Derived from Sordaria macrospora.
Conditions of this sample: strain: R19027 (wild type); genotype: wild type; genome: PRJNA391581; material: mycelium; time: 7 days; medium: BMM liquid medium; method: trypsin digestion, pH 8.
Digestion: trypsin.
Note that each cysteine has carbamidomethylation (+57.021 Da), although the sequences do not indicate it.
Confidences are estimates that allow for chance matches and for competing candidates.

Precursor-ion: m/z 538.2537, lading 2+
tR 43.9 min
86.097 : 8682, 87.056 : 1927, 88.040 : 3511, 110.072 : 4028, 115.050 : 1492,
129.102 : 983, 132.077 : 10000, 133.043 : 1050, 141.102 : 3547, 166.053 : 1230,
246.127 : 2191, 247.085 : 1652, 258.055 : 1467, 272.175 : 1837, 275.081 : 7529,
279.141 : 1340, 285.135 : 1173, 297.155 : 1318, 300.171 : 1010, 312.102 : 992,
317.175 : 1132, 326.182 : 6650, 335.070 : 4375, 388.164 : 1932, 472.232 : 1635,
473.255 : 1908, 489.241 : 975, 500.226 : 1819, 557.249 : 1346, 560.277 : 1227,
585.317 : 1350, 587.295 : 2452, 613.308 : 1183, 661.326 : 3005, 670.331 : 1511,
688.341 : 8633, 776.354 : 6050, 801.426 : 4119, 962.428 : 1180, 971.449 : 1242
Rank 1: NCLTNFHGL
Confidence: 0.99
Monoisotopic mass: 1074.4917 Da; Precursor error: +1.1 ppm; Intensity explained: 51%; Bond coverage: 5 of 8
Peaks accounted for: 86.097 -> immonium L/I; 688.341 -> y6; 275.081 -> b2; 326.182 -> y3; 801.426 -> y7; 110.072 -> immonium H; 587.295 -> y5; 388.164 -> b3; 87.056 -> a1; 473.255 -> y4; 500.226 -> internal TNFH; 247.085 -> a2; 670.331 -> y6-H2O; 258.055 -> b2-NH3; 285.135 -> internal FH; 133.043 -> immonium C(cam)